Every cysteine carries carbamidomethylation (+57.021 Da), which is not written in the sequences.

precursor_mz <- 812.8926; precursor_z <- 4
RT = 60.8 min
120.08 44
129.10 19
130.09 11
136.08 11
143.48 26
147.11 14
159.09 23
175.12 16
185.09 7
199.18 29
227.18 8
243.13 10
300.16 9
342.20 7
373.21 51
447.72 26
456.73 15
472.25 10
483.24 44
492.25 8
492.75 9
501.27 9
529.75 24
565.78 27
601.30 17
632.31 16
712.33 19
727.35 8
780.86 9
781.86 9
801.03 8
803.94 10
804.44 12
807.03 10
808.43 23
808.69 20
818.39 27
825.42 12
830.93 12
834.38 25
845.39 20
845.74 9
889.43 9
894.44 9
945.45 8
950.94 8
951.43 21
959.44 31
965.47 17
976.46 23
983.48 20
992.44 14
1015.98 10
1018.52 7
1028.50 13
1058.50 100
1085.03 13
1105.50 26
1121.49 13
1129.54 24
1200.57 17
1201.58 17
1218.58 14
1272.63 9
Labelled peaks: 373.21 is y3 | 959.44 is b17^2 | 199.18 is a2 | 818.39 is y6 | 1105.50 is y9 | 159.09 is Imm-W | 976.46 is y8 | 845.39 is b15^2 | 129.10 is y1-H2O | 1201.58 is y10-H2O iso1 | 1200.57 is y10-H2O | 632.31 is y5 | 147.11 is y1 | 1218.58 is y10 | 130.09 is y1-NH3 | 1015.98 is b18^2 | 889.43 is y7 | 780.86 is b14^2 | 501.27 is y4 | 950.94 is b17-NH3^2 | 227.18 is b2 | 342.20 is b3
Interpretation: IIDDLENKTM[Oxidation]ADNAELDIIESAWMQPEK
Match confidence: 99%
Formula: C139H222N34O51S2
Calculated monoisotopic mass: 3247.5265 Da
Mass error: +4.6 ppm
Backbone bonds with an ion: 14 of 27
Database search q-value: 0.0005
Organism: Caenorhabditis elegans
Order not fixed by the main ion series: D4-A14, L16-D17, P26-E27

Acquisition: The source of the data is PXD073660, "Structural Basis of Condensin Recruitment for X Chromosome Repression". Sample species: Caenorhabditis elegans. The sample: treatment: BS3 cross-linking; dose: 0.5 mM BS3; extract: in-gel trypsin digest of cross-linked bands. Enzyme: trypsin. Spectrometer: Orbitrap Ascend.